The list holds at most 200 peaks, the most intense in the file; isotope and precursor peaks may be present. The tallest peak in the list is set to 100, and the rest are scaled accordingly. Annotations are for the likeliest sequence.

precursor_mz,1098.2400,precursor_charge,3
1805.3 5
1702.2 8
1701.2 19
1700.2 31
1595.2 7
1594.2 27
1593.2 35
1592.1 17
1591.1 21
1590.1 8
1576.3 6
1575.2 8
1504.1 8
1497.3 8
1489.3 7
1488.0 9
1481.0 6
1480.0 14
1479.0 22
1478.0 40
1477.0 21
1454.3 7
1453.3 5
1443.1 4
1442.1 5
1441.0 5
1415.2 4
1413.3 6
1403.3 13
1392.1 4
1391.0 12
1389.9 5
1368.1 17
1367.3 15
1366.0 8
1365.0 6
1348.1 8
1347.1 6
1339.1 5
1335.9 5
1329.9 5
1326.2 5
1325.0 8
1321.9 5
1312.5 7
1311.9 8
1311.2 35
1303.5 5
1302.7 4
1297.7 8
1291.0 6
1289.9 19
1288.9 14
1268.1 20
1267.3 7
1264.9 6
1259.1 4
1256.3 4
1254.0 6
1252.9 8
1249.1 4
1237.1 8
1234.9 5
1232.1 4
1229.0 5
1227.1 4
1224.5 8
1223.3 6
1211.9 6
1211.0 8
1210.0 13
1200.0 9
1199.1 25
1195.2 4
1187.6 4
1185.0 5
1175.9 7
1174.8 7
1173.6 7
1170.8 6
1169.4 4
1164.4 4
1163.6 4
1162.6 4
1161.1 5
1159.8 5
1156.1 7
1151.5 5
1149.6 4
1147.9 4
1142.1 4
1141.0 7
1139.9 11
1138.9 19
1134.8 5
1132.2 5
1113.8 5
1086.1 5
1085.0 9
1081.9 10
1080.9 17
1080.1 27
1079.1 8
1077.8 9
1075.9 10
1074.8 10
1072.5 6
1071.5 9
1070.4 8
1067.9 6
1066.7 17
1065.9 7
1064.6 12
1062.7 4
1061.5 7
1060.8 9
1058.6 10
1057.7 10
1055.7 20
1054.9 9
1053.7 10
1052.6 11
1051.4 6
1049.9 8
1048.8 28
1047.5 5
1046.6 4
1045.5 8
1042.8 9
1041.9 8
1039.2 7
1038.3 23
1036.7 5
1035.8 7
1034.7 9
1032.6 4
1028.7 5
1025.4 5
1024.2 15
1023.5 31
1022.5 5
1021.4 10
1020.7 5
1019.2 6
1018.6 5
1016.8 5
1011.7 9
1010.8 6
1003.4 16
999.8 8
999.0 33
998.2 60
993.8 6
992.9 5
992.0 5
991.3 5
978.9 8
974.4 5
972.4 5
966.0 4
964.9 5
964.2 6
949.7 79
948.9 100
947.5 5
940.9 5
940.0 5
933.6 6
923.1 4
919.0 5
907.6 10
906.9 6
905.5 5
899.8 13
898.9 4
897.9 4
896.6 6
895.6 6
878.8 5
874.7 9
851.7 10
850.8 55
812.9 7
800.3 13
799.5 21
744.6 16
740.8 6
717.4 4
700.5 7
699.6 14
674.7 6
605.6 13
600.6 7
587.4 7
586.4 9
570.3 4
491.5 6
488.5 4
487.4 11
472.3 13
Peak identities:
- y4, 472.3
- y5, 600.6
- y6, 699.6
- y7, 812.9
- y8, 940.9
- y9, 1041.9
- y10, 1138.9
- y11, 1210.0
- y12, 1325.0
- y13, 1488.0
- y13++, 744.6
- y15, 1700.2
- y15++, 850.8
- y21++, 1199.1
- y27++, 1504.1
- b9, 896.6
- b11, 1066.7
- b12, 1252.9
- b13, 1366.0
- b15, 1593.2
- b17, 1805.3
- b20++, 1077.8
- b11-H2O, 1048.8
- y6 isotope, 700.5
- b11-H2O isotope, 1049.9
- b11 isotope, 1067.9
- y10 isotope, 1139.9
- y11 isotope, 1211.0
- b12 isotope, 1254.0
- y12 isotope, 1326.2
- b15 isotope, 1594.2
- y15 isotope, 1701.2
Best hit: EGVTTAISHGLWLNIPDYDAPTQLVKPAER with an M+1 precursor (25%) / EGVTTAISHGLWLN[Deamidated]IPDYDAPTQLVKPAER (20%) / EGVTTAISHGLWLNIPDYDAPTQ[Deamidated]LVKPAER (20%)
Observed mass: 3291.698 Da (M+1 peak)

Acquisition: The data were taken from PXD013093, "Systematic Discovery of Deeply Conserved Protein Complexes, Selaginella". Organism of origin: Selaginella moellendorffii. Recorded for this sample: run type: fraction series; material: green tissue; extract: native protein extract, size exclusion chromatography; fraction: SEC fraction 20. enzyme=trypsin. Instrument used: Orbitrap Fusion Lumos. Fragment m/z values are accurate only to about 0.5.